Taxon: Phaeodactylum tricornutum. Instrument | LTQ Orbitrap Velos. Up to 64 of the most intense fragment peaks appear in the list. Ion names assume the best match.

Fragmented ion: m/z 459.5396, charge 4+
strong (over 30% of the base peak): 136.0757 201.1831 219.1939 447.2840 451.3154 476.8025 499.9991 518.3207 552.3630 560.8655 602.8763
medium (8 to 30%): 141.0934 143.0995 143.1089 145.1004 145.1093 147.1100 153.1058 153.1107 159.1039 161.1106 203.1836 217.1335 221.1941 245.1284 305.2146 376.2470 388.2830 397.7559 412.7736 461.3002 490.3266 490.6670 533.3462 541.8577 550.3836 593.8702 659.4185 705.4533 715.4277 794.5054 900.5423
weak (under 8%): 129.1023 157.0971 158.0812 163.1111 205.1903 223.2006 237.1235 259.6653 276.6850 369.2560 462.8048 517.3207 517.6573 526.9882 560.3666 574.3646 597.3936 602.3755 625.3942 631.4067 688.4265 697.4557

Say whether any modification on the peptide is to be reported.
Yes, the peptide bears an iTRAQ 8-plex tag on the N-terminus, an iTRAQ 8-plex tag on K6 and an iTRAQ 8-plex tag on K9.

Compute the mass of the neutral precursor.
It is 1834.129 Da, since (m/z − 1.00728) × 4 gives that value.

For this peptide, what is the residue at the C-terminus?
K = lysine.

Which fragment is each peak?
136.0757,imm. Y
276.6850,y2^2
305.2146,whole tag
376.2470,b1
447.2840,b2
451.3154,y1
490.3266,a3
518.3207,b3
552.3630,y2
560.8655,b6^2
574.3646,y4^2
593.8702,y5-H2O^2
602.8763,y5^2
631.4067,b4
659.4185,y6^2
688.4265,b5
715.4277,y3

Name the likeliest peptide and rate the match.
(+304.21)-AAALGK(+304.21)YTK(+304.21) (0.99)

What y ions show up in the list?
y1, y2, y3, y4, y5 and y6.

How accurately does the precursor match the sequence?
By calculation the m/z is 459.5434, which means an error of -8.2 ppm.

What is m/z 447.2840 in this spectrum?
The annotation at m/z 447.2840 is b2, which stands for the first 2 residues (AA), charge 1+.

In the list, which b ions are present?
b1, b2, b3, b4, b5 and b6.